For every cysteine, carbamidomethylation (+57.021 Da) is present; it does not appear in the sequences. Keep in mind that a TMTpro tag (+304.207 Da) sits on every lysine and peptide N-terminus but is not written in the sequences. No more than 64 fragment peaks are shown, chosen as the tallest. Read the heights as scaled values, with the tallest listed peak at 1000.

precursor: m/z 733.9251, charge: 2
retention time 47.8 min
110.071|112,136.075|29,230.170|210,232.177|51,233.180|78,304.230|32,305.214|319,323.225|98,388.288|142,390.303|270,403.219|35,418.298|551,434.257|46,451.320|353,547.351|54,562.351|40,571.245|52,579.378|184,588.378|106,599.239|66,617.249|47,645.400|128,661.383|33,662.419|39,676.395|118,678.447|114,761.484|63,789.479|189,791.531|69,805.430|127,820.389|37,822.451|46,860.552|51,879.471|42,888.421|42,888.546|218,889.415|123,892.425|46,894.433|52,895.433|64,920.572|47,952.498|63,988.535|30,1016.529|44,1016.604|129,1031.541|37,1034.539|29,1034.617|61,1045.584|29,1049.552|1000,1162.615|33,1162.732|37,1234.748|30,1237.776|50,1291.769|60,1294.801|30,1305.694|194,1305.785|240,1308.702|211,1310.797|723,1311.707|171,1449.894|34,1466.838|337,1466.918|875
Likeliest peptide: LPFCGHK (very high, 99%)
Monoisotopic mass: 1465.8361 Da
Share of listed intensity explained: 41%
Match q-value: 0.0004
Order taken from the database: none
Annotation:
y1: 451.320
y2: 588.378
y3: 645.400
y4: 805.430
y4²⁺: 403.219
y5: 952.498
y6: 1049.552
b1: 418.298
b3: 662.419
b4: 822.451
b5: 879.471
b6: 1016.529
a1: 390.303
a6: 988.535
precursor: 1466.838
int(PFCGH): 599.239
immonium H: 110.071
whole tag: 305.214

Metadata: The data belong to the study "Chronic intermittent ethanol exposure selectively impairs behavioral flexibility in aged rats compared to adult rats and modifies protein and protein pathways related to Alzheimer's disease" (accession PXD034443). Species sampled: Rattus norvegicus. The sample: material: hippocampus; time: young adult (8 weeks old at start); tmt mix: ethanol gavage and water gavage rats; fraction: 20. Digestion protease: trypsin. The spectra were recorded on Q Exactive HF.